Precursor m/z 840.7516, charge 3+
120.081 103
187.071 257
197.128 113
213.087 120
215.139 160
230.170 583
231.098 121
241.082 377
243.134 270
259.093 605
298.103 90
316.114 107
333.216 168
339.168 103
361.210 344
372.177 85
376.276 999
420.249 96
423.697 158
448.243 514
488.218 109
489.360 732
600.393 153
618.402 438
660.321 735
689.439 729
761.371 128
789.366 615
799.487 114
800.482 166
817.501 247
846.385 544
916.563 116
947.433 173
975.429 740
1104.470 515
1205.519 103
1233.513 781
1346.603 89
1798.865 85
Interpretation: (tmt)-MSPDEGQ(deam)EELEEVQAELK(tmt)
Conf.: high
PTMs: a TMT 6/10/11-plex tag on the N-terminus, deamidation on Q7 and a TMT 6/10/11-plex tag on K18
Organism: Homo sapiens
Measured neutral mass: 2519.233 Da
Stretches of unproven order: P3-D4
Interpreted peaks:
376.276,y1+ +K(tmt)
489.360,y2+ +L
618.402,y3+ +E
689.439,y4+ +A
817.501,y5+ +Q
916.563,y6+ +V
361.210,b1+ +(tmt)-M
448.243,b2+ +S
660.321,b4+ +PD
789.366,b5+ +E
846.385,b6+ +G
975.429,b7+ +Q(deam)
1104.470,b8+ +E
1233.513,b9+ +E
1346.603,b10+ +L
600.393,y3-H2O+
799.487,y5-H2O+
333.216,a1+
420.249,a2+
761.371,a5+
947.433,a7+
1205.519,a9+
187.071,int EG
213.087,int PD
215.139,int EL-CO
231.098,int Q(deam)E-CO
241.082,int Q(deam)E-H2O
243.134,int EL
259.093,int Q(deam)E
298.103,int EGQ(deam)-H2O
316.114,int EGQ(deam)
372.177,int EEL
230.170,intact tag

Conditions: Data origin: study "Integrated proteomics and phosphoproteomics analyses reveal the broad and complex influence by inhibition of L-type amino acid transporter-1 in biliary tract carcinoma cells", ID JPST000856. Organism of origin: Homo sapiens. Conditions of this sample: strain: HuCCT1; material: biliary tract cancer cells; extract: whole proteome. The protease used was trypsin. The data come from Q Exactive.